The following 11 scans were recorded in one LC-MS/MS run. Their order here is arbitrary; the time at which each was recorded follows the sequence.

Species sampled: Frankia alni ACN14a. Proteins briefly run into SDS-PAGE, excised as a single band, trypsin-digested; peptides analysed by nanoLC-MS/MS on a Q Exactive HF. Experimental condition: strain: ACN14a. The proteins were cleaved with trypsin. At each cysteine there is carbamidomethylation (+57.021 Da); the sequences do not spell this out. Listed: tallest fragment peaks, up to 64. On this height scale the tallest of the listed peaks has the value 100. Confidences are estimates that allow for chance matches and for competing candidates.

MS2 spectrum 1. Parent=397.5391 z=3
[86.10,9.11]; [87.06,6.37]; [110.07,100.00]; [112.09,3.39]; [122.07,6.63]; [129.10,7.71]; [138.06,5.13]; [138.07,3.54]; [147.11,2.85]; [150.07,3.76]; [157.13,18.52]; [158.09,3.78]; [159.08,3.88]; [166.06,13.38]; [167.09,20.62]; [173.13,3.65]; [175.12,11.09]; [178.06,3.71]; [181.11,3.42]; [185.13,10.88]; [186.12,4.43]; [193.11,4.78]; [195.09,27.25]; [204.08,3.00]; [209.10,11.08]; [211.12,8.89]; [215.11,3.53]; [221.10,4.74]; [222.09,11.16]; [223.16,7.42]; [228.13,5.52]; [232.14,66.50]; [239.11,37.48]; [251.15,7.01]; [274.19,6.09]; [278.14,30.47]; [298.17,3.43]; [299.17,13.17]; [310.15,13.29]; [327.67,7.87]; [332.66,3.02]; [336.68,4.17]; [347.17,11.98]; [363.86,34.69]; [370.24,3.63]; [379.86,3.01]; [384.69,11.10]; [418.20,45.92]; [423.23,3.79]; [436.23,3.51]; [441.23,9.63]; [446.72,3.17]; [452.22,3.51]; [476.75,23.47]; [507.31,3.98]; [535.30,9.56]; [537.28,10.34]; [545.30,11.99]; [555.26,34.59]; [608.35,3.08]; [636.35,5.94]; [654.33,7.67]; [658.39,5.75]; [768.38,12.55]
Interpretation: THALNVHADGR
Certainty: confident
Identified fragments: 86.10 is Imm-L/I; 87.06 is Imm-N; 110.07 is Imm-H; 112.09 is Imm-R-NH3; 157.13 is int AL-CO; 158.09 is y1-NH3; 175.12 is y1; 181.11 is int HA-CO; 185.13 is int AL; 209.10 is int HA; 211.12 is a2; 215.11 is y2-NH3; 221.10 is b2-H2O; 228.13 is int LN; 232.14 is y2; 239.11 is b2; 278.14 is y5²⁺; 299.17 is int ALN; 310.15 is b3; 327.67 is y6²⁺; 347.17 is y3; 363.86 is y10³⁺; 384.69 is y7²⁺; 418.20 is y4; 423.23 is b4; 436.23 is int HALN; 441.23 is y8²⁺; 476.75 is y9²⁺; 537.28 is b5; 555.26 is y5; 608.35 is a6; 636.35 is b6; 654.33 is y6; 768.38 is y7
Elution time: 10.9 minutes

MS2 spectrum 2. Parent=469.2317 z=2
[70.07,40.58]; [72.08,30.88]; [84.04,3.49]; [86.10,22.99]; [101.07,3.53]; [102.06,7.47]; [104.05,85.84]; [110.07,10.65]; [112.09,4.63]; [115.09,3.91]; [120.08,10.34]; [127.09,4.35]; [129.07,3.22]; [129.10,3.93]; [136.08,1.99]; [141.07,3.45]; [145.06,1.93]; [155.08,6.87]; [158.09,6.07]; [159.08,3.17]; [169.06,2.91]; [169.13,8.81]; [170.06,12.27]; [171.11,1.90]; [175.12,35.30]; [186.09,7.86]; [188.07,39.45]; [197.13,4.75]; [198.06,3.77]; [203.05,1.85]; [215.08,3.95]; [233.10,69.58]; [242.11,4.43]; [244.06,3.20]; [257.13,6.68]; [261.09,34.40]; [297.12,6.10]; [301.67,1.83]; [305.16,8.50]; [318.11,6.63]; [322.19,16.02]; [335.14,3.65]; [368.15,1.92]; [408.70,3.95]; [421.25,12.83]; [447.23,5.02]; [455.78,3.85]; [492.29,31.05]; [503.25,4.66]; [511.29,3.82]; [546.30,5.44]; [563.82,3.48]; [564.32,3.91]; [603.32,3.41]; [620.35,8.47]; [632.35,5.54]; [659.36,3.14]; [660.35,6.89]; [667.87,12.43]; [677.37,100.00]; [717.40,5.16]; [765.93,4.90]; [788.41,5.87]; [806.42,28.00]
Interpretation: MEGQAVFR
Certainty: confident
Identified fragments: 72.08 is Imm-V; 84.04 is Imm-E-H2O; 101.07 is Imm-Q; 102.06 is Imm-E; 104.05 is Imm-M; 112.09 is Imm-R-NH3; 120.08 is Imm-F; 158.09 is y1-NH3; 171.11 is int AV; 175.12 is y1; 186.09 is int GQ; 233.10 is a2; 257.13 is int GQA; 261.09 is b2; 305.16 is y2-NH3; 318.11 is b3; 322.19 is y2; 421.25 is y3; 492.29 is y4; 603.32 is y5-NH3; 620.35 is y5; 660.35 is y6-NH3; 677.37 is y6; 788.41 is y7-H2O; 806.42 is y7
Elution time: 27.6 minutes

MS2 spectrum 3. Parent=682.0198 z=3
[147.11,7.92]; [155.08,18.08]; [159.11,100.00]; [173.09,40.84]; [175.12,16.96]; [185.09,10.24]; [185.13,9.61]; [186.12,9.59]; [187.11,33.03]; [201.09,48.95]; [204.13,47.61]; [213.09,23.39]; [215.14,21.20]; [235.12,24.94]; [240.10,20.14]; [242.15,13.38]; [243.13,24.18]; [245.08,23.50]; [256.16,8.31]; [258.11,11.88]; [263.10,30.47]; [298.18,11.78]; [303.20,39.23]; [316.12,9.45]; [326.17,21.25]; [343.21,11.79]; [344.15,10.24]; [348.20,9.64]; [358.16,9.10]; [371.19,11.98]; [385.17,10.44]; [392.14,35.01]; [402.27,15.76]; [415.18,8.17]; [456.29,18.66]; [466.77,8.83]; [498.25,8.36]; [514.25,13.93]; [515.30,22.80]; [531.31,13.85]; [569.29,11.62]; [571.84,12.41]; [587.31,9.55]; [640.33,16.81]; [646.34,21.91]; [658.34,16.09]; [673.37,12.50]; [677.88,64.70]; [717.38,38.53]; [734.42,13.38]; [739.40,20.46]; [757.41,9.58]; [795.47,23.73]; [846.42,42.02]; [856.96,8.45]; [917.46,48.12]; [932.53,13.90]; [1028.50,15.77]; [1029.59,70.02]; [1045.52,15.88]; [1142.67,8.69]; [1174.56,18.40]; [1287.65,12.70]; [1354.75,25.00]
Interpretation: AETTLAAVLEQAEADEVVGK
Certainty: confident
Identified fragments: 147.11 is y1; 173.09 is a2; 185.13 is int LA; 186.12 is y2-H2O; 187.11 is y2-NH3; 201.09 is b2; 204.13 is y2; 215.14 is int TL; 240.10 is int EQ-H2O; 242.15 is int AAV; 243.13 is int LE; 245.08 is int DE; 256.16 is int LAA; 258.11 is int EQ; 303.20 is y3; 316.12 is int EAD; 344.15 is int DEV; 371.19 is int LEQ; 385.17 is b4-H2O; 402.27 is y4; 415.18 is int ADEV; 498.25 is b5-H2O; 514.25 is y10-H2O²⁺; 531.31 is y5; 569.29 is b6-H2O; 587.31 is b6; 640.33 is b7-H2O; 646.34 is y6; 658.34 is b7; 717.38 is y7; 739.40 is b8-H2O; 757.41 is b8; 846.42 is y8; 917.46 is y9; 1028.50 is y10-NH3; 1045.52 is y10; 1174.56 is y11; 1287.65 is y12
Elution time: 57.8 minutes

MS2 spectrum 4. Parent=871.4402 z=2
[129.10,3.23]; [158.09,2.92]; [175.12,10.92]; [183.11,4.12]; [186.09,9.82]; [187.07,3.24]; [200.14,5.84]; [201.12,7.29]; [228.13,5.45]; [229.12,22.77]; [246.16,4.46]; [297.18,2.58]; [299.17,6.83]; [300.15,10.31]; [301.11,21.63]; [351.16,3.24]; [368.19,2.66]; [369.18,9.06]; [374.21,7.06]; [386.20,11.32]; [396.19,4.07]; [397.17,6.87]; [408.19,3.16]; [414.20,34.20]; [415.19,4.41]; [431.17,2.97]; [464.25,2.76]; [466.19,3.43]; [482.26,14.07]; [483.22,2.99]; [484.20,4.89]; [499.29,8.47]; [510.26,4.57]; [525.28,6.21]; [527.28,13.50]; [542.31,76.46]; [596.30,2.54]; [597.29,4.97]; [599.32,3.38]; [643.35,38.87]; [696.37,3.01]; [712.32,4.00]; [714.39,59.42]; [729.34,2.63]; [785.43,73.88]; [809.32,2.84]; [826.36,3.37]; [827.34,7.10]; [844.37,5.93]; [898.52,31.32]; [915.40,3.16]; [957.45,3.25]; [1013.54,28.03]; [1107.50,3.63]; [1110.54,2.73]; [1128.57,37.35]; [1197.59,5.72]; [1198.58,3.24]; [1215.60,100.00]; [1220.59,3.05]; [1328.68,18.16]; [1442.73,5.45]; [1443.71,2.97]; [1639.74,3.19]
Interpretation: IDANLSDDLAATPAGAAR
Certainty: confident
Identified fragments: 158.09 is y1-NH3; 175.12 is y1; 186.09 is int AN; 187.07 is int DA; 200.14 is int NL-CO; 201.12 is a2; 228.13 is int NL; 229.12 is b2; 246.16 is y2; 299.17 is int ANL; 300.15 is b3; 301.11 is int DAN; 368.19 is int PAGAA; 374.21 is y4; 386.20 is a4; 396.19 is b4-H2O; 397.17 is b4-NH3; 414.20 is b4; 431.17 is int LSDD; 499.29 is a5; 510.26 is b5-NH3; 525.28 is y6-NH3; 527.28 is b5; 542.31 is y6; 597.29 is b6-NH3; 643.35 is y7; 712.32 is b7-NH3; 714.39 is y8; 729.34 is b7; 785.43 is y9; 826.36 is b8-H2O; 827.34 is b8-NH3; 844.37 is b8; 898.52 is y10; 957.45 is b9; 1013.54 is y11; 1110.54 is y12-H2O; 1128.57 is y12; 1197.59 is y13-H2O; 1198.58 is y13-NH3; 1215.60 is y13; 1328.68 is y14; 1442.73 is y15
Elution time: 46.9 minutes

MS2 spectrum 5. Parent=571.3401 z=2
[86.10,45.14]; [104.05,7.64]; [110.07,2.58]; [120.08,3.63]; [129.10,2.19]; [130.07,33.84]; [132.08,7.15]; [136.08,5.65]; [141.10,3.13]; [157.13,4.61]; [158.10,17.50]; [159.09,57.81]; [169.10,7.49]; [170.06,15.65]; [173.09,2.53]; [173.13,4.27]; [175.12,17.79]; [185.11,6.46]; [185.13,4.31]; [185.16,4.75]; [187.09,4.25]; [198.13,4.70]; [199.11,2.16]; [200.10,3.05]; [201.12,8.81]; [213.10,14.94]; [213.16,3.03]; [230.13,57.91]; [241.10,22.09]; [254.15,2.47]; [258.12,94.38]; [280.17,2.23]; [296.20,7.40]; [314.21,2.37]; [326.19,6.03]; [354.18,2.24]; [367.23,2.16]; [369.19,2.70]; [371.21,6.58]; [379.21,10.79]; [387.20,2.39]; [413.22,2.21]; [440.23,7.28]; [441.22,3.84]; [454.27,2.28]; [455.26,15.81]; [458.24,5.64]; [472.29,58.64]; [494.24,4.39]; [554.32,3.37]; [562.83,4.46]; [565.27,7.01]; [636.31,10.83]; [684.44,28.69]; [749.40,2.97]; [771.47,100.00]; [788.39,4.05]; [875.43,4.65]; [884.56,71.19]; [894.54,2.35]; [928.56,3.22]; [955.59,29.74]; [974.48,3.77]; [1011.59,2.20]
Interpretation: WAISLVPTVR
Certainty: confident
Identified fragments: 86.10 is Imm-L/I; 157.13 is int AI-CO; 159.09 is Imm-W; 173.13 is int IS-CO; 175.12 is y1; 185.13 is int AI; 185.16 is int LV-CO; 199.11 is int PT; 201.12 is int IS; 213.16 is int LV; 230.13 is a2; 258.12 is b2; 296.20 is int ISL-H2O; 314.21 is int ISL; 371.21 is b3; 440.23 is b4-H2O; 454.27 is y4-H2O; 455.26 is y4-NH3; 458.24 is b4; 472.29 is y4; 562.83 is parent-NH3²⁺; 684.44 is y6; 771.47 is y7; 884.56 is y8; 955.59 is y9
Elution time: 55.2 minutes

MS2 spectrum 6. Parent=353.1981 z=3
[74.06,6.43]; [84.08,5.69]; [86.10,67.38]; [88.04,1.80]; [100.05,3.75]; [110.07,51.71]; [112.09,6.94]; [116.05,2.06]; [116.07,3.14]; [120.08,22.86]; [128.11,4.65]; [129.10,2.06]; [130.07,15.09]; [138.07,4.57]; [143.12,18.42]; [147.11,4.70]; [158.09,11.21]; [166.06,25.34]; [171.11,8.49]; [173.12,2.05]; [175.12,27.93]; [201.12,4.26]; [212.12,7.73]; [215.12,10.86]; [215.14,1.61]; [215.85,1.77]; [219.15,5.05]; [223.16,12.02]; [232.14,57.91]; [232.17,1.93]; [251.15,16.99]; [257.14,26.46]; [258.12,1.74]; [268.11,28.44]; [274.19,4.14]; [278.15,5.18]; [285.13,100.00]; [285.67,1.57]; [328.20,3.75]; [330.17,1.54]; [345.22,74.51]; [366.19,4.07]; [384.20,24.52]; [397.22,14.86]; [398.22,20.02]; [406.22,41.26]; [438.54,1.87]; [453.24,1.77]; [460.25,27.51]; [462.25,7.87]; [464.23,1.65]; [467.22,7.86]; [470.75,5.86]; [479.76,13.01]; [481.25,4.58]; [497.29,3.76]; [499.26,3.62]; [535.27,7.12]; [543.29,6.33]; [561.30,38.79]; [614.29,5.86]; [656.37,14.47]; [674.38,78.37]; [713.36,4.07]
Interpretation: VFHLTDLGR
Certainty: confident
Identified fragments: 74.06 is Imm-T; 86.10 is Imm-L/I; 88.04 is Imm-D; 110.07 is Imm-H; 112.09 is Imm-R-NH3; 120.08 is Imm-F; 143.12 is int LG-CO; 158.09 is y1-NH3; 171.11 is int LG; 173.12 is y3²⁺; 175.12 is y1; 215.12 is y2-NH3; 215.14 is int LT; 219.15 is a2; 223.16 is int HL-CO; 232.14 is y2; 251.15 is int HL; 257.14 is int FH-CO; 285.13 is int FH; 328.20 is y3-NH3; 330.17 is int LTD; 345.22 is y3; 366.19 is b3-H2O; 384.20 is b3; 397.22 is y7-H2O²⁺; 398.22 is int FHL; 406.22 is y7²⁺; 460.25 is y4; 467.22 is int HLTD; 470.75 is y8-H2O²⁺; 479.76 is y8²⁺; 497.29 is b4; 499.26 is int FHLT; 543.29 is y5-H2O; 561.30 is y5; 656.37 is y6-H2O; 674.38 is y6; 713.36 is b6
Elution time: 38.8 minutes

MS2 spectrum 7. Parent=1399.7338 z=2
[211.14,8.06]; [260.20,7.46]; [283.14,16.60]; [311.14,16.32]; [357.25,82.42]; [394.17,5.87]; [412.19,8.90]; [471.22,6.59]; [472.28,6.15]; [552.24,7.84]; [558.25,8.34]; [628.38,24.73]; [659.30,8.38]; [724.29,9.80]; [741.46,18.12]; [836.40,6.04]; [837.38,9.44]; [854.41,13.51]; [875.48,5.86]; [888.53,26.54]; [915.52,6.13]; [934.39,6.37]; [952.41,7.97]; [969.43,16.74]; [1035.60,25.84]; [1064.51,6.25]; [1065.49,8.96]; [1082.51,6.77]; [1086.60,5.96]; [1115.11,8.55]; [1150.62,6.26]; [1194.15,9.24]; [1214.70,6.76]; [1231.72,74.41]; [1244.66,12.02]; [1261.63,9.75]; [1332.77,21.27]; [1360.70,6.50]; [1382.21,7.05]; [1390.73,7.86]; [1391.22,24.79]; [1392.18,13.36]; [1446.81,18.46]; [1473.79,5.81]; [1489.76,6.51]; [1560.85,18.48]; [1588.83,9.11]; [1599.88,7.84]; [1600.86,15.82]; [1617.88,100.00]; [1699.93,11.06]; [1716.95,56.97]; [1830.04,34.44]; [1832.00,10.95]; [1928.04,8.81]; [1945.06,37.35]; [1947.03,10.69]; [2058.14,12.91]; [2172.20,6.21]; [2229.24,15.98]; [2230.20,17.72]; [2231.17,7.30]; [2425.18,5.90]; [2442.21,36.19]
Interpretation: FYTSAGNLDIVGNNTPVFFIRDPLK
Certainty: confident
Identified fragments: 211.14 is int PL; 260.20 is y2; 283.14 is a2; 311.14 is b2; 357.25 is y3; 394.17 is b3-H2O; 412.19 is b3; 472.28 is y4; 552.24 is b5-H2O; 628.38 is y5; 724.29 is b7-NH3; 741.46 is y6; 836.40 is b8-H2O; 837.38 is b8-NH3; 854.41 is b8; 888.53 is y7; 915.52 is y16²⁺; 952.41 is b9-NH3; 969.43 is b9; 1035.60 is y8; 1064.51 is b10-H2O; 1065.49 is b10-NH3; 1082.51 is b10; 1086.60 is y19²⁺; 1115.11 is y20²⁺; 1150.62 is y21²⁺; 1194.15 is y22²⁺; 1214.70 is y10-NH3; 1231.72 is y10; 1244.66 is y23²⁺; 1261.63 is b23-NH3²⁺; 1332.77 is y11; 1390.73 is parent-H2O²⁺; 1391.22 is parent-NH3²⁺; 1446.81 is y12; 1560.85 is y13; 1599.88 is y14-H2O; 1600.86 is y14-NH3; 1617.88 is y14; 1699.93 is y15-NH3; 1716.95 is y15; 1830.04 is y16; 1928.04 is y17-NH3; 1945.06 is y17; 2058.14 is y18; 2172.20 is y19; 2425.18 is b22-NH3; 2442.21 is b22
Elution time: 57.2 minutes

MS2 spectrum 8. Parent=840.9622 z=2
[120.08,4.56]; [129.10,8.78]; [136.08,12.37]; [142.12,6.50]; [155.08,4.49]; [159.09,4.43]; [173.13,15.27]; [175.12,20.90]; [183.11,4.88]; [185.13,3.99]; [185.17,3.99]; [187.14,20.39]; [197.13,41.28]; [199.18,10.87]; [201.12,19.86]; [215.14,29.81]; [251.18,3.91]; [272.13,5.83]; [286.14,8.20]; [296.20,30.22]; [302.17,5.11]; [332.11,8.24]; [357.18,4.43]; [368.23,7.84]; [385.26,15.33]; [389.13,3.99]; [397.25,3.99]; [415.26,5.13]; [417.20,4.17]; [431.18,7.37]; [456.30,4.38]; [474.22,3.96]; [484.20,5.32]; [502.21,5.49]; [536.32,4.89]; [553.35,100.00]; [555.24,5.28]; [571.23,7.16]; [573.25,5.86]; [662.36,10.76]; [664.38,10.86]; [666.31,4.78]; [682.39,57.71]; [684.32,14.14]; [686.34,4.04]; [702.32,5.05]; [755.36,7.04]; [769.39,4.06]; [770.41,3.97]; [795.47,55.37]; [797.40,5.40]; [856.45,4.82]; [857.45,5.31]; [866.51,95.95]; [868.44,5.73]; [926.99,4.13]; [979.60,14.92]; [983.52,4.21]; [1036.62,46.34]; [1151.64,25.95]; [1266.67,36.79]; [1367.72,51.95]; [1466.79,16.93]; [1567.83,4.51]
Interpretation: ITVTDDGLAIEPAPLR
Certainty: confident
Identified fragments: 173.13 is int TV-CO; 175.12 is y1; 183.11 is int TV-H2O; 185.13 is int LA; 187.14 is a2; 197.13 is b2-H2O; 201.12 is int TV; 215.14 is b2; 286.14 is int DGL; 296.20 is b3-H2O; 302.17 is int TVT; 332.11 is int TDD; 357.18 is int DGLA; 368.23 is y3-NH3; 385.26 is y3; 389.13 is int TDDG; 397.25 is b4-H2O; 415.26 is b4; 417.20 is int TVTD; 431.18 is int VTDD; 456.30 is y4; 536.32 is y5-NH3; 553.35 is y5; 664.38 is y6-H2O; 682.39 is y6; 684.32 is b7-H2O; 795.47 is y7; 797.40 is b8-H2O; 866.51 is y8; 868.44 is b9-H2O; 979.60 is y9; 1036.62 is y10; 1151.64 is y11; 1266.67 is y12; 1367.72 is y13; 1466.79 is y14; 1567.83 is y15
Elution time: 53.1 minutes

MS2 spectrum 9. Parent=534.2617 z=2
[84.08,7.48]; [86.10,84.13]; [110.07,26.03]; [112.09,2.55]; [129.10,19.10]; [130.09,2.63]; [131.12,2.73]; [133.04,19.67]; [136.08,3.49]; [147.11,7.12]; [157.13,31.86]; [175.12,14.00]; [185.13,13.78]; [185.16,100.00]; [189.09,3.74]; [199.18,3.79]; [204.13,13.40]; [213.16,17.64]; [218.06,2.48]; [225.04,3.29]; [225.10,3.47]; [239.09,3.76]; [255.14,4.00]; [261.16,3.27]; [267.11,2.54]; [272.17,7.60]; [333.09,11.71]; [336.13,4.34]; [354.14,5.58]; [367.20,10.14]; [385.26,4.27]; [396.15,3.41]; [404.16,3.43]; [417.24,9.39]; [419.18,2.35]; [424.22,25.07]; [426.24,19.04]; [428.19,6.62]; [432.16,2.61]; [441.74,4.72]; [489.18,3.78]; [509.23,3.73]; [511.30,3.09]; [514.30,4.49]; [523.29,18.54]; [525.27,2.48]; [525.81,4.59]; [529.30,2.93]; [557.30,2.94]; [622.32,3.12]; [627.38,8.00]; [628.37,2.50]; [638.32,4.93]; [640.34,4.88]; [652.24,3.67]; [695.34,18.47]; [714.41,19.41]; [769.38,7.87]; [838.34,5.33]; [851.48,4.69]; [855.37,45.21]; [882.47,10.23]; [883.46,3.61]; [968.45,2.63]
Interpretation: VICGDVGYGK
Certainty: confident
Identified fragments: 84.08 is Imm-K-NH3; 86.10 is Imm-L/I; 129.10 is y1-H2O; 130.09 is y1-NH3; 133.04 is Imm-C(cam); 136.08 is Imm-Y; 147.11 is y1; 185.16 is a2; 204.13 is y2; 213.16 is b2; 218.06 is int CG; 333.09 is int CGD; 367.20 is y3; 419.18 is y8-H2O²⁺; 424.22 is y4; 428.19 is y8²⁺; 432.16 is int CGDV; 523.29 is y5; 638.32 is y6; 695.34 is y7; 838.34 is y8-NH3; 855.37 is y8; 968.45 is y9
Elution time: 24.6 minutes

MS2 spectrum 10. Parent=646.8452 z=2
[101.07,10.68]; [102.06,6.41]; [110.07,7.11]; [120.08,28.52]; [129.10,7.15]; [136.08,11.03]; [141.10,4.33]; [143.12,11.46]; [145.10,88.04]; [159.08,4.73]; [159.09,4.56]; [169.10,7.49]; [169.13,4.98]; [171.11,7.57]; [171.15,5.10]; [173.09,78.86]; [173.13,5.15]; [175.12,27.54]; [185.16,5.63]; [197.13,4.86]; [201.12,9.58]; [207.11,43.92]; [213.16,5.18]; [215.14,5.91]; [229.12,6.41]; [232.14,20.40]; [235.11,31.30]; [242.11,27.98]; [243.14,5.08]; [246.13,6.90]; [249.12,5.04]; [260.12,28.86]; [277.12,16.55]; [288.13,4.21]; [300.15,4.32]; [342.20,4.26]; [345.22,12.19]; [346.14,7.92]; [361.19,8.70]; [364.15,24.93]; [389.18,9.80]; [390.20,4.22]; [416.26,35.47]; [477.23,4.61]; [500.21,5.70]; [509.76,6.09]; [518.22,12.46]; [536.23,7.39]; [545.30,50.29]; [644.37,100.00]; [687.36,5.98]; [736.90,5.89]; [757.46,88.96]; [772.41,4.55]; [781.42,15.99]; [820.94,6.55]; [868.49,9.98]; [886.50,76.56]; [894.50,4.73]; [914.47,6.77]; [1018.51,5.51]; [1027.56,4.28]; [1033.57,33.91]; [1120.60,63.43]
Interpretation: TASFEIVEALGR
Certainty: confident
Identified fragments: 102.06 is Imm-E; 120.08 is Imm-F; 143.12 is int LG-CO; 145.10 is a2; 159.08 is int AS; 171.11 is int LG; 173.09 is b2; 175.12 is y1; 185.16 is int IV-CO; 201.12 is int VE-CO; 207.11 is int SF-CO; 213.16 is int IV; 215.14 is int EI-CO; 229.12 is int VE; 232.14 is y2; 235.11 is int SF; 242.11 is b3-H2O; 243.14 is int EI; 249.12 is int FE-CO; 260.12 is b3; 277.12 is int FE; 300.15 is int VEA; 342.20 is int EIV; 345.22 is y3; 346.14 is int SFE-H2O; 364.15 is int SFE; 389.18 is b4-H2O; 416.26 is y4; 477.23 is int SFEI; 518.22 is b5-H2O; 536.23 is b5; 545.30 is y5; 644.37 is y6; 757.46 is y7; 868.49 is y8-H2O; 886.50 is y8; 1033.57 is y9; 1120.60 is y10
Elution time: 54.0 minutes

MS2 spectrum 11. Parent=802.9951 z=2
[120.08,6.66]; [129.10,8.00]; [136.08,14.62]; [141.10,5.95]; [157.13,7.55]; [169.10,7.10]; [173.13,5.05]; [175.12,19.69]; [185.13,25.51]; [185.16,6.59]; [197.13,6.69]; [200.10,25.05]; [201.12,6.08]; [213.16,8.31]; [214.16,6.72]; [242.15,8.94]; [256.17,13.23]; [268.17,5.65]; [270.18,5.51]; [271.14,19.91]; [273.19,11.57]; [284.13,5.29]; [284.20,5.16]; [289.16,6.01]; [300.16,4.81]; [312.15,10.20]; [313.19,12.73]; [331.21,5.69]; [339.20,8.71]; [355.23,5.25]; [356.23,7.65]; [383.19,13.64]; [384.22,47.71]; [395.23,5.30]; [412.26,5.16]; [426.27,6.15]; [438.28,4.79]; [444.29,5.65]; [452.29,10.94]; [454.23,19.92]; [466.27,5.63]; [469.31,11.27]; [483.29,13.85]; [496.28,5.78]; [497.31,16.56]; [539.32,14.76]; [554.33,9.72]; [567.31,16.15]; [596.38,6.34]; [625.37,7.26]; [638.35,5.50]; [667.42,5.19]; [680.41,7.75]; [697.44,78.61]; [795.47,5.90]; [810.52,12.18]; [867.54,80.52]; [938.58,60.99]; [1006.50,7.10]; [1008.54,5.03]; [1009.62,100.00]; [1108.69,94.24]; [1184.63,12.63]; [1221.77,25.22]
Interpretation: LAAQIVAAGIPGVIGVR
Certainty: confident
Identified fragments: 157.13 is a2; 175.12 is y1; 185.13 is b2; 185.16 is int IV-CO; 200.10 is int AQ; 213.16 is int IV; 214.16 is int QI-CO; 242.15 is int QI; 256.17 is b3; 268.17 is int GIP; 270.18 is int GVI; 271.14 is int AAQ; 284.20 is int IVA; 313.19 is int AQI; 331.21 is y3; 339.20 is int AGIP; 356.23 is a4; 384.22 is b4; 444.29 is y4; 469.31 is a5; 497.31 is b5; 596.38 is b6; 680.41 is y7-NH3; 697.44 is y7; 795.47 is b9; 810.52 is y8; 867.54 is y9; 938.58 is y10; 1009.62 is y11; 1108.69 is y12; 1221.77 is y13
Elution time: 55.8 minutes